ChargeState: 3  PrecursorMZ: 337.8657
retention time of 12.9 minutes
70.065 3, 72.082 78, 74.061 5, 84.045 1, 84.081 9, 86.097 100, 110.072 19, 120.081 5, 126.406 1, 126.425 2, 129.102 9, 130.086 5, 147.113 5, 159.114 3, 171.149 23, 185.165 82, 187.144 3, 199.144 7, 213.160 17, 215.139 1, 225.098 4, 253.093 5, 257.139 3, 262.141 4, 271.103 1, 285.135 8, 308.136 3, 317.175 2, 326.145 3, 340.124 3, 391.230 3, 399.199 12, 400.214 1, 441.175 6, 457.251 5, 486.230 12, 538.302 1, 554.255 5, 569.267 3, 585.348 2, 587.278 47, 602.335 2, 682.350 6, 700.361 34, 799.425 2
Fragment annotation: 147.11 = y1, 74.06 = y1++, 262.14 = y2, 399.20 = y3, 486.23 = y4, 587.28 = y5, 700.36 = y6, 799.43 = y7, 400.21 = y7++, 213.16 = b2, 129.10 = y1-H2O, 130.09 = y1-NH3, 569.27 = y5-H2O, 285.14 = y5-H2O++, 682.35 = y6-H2O, 185.17 = a2, 171.15 = int(VV-CO), 187.14 = int(LT-CO), 199.14 = int(VV), 215.14 = int(LT), 225.10 = int(SH), 253.09 = int(HD), 308.14 = int(TSH-H2O), 326.15 = int(TSH), 340.12 = int(SHD), 441.18 = int(TSHD), 72.08 = imm. V, 84.08 = imm. K-NH3, 86.10 = imm. L/I, 110.07 = imm. H
Top hit: LVVLTSHDK (0.99)
Molecular formula: C45H78N12O14
Calculated monoisotopic mass: 1010.5760 Da
Share of listed intensity explained: 93%
Bonds covered: 7 of 8
Protein: D-lactate dehydratase (SMACR_04729, A0A8S8ZJI7)
Species: Sordaria macrospora
Order not shown by the fragments: L1-V2

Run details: In terms of species, the sample is from Sordaria macrospora. Conditions of this sample: strain: R19027 (wild type); genotype: wild type; genome: PRJNA391581; material: mycelium; time: 7 days; medium: BMM liquid medium; method: trypsin digestion, pH 8. The digestion used trypsin.